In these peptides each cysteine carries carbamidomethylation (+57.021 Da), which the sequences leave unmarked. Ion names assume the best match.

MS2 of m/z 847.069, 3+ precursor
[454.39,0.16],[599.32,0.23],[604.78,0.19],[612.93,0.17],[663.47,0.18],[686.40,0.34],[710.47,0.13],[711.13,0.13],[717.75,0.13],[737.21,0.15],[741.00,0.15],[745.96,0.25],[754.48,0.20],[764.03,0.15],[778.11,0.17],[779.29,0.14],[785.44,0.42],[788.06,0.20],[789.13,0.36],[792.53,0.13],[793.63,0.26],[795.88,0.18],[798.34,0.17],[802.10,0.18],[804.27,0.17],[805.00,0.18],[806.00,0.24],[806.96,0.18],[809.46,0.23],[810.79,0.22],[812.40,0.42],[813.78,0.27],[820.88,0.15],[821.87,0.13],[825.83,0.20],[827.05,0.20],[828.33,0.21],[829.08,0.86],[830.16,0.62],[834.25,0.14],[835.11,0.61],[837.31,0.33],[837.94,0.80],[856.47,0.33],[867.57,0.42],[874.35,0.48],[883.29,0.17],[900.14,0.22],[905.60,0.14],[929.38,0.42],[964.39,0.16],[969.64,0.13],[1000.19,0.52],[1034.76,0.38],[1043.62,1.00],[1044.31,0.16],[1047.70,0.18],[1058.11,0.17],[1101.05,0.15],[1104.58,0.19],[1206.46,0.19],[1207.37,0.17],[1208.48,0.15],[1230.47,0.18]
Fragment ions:
mz,ion
454.39,b5
785.44,b8
813.78,y14++
829.08,b16++
883.29,y7
1000.19,y17++
1043.62,y18++
1206.46,y21++
1230.47,b12
Peptide call: AGILVSPM[+15.9949]QSTETPLDFDDMEVK
Probability correct: 80%
Lower-ranked matches: AGILVSPMQSTETPLDFDDM[+15.9949]EVK 10%
Measured neutral mass: 2538.185 Da

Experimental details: Digested with trypsin. Peptides were fragmented with CID. Fragment masses are of low resolution, good to about 0.5 m/z.